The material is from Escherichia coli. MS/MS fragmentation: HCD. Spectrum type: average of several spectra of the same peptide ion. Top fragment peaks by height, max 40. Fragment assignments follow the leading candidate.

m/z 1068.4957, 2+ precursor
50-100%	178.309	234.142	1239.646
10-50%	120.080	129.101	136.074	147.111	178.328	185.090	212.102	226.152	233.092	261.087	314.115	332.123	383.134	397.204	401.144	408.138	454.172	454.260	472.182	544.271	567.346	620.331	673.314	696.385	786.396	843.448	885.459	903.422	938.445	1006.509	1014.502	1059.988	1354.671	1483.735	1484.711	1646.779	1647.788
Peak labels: y_1 +K = 147.111; y_2 +S = 234.142; y_3 +Y = 397.204; y_4 +F = 544.271; y_5 +E = 673.314; y_6 +I = 786.396; y_7 +V = 885.459; y_8 +E = 1014.502; y_10 +PK = 1239.646; y_10^2 = 620.331; y_11 +D = 1354.671; y_13 +YE = 1646.779; y_16^2 +ASA = 938.445; b_2 +EM = 261.087; b_3 +A = 332.123; y_1-18 = 129.101; b_3-18 = 314.115; b_4-18 = 401.144; b_5-18 = 472.182; a_2 = 233.092; internal PK = 226.152; internal YED = 408.138; internal PKEV = 454.260; internal PKEVI = 567.346; internal PKEVIE = 696.385; imm F = 120.080; imm Y = 136.074; y_13 iso1 = 1647.788
Leading candidate: EMASAYEDPKEVIEFYSK
ID confidence: 99%
Modifications: none | Share of listed intensity explained: 72% | Protein match: Trigger factor (tig, P0A850) | Residues: 373-390 | Organism: Escherichia coli